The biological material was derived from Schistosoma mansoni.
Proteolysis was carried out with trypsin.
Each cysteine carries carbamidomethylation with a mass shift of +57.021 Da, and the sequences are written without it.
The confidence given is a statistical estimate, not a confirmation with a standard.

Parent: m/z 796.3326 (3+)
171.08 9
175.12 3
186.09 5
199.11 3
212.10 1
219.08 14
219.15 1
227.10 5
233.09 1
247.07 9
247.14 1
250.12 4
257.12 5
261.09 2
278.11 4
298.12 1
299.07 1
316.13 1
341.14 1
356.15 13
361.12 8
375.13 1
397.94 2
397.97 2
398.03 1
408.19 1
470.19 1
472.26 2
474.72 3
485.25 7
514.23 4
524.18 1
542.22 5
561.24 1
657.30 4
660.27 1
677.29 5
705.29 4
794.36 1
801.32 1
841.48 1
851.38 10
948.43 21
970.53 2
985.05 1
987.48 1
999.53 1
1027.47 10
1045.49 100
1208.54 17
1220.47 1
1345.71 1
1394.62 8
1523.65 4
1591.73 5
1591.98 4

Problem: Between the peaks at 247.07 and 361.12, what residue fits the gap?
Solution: The separation is 114.05, consistent with asparagine (N) at residue mass 114.04.

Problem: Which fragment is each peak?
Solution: {"y(1)": 175.12, "PE-CO internal": 199.11, "NP internal": 212.10, "a(2)": 219.08, "PE internal": 227.10, "b(2)": 247.07, "NY-CO internal": 250.12, "NY internal": 278.11, "EW-H2O internal": 298.12, "EW internal": 316.13, "NPE internal": 341.14, "PEE internal": 356.15, "b(3)": 361.12, "NPEE internal": 470.19, "y(8)++": 474.72, "y(3)": 485.25, "b(4)": 524.18, "PEEW internal": 542.22, "y(5)": 657.30, "PEEWY internal": 705.29, "y(6)": 794.36, "y(7)": 851.38, "y(8)": 948.43, "y(9)-H2O": 1027.47, "y(9)": 1045.49, "y(10)": 1208.54, "y(11)": 1394.62}

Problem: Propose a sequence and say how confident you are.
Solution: DMNYNPEEWYPPGHGDFYR
P(correct): 99%

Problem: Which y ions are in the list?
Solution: y1, y3, y5, y6, y7, y8, y9, y10 and y11.

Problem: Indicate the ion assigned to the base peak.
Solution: The ion y(9) gives the peak at m/z 1045.49; it corresponds to the last 9 residues (PPGHGDFYR), charge 1+.

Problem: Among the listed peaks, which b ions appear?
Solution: b2, b3 and b4.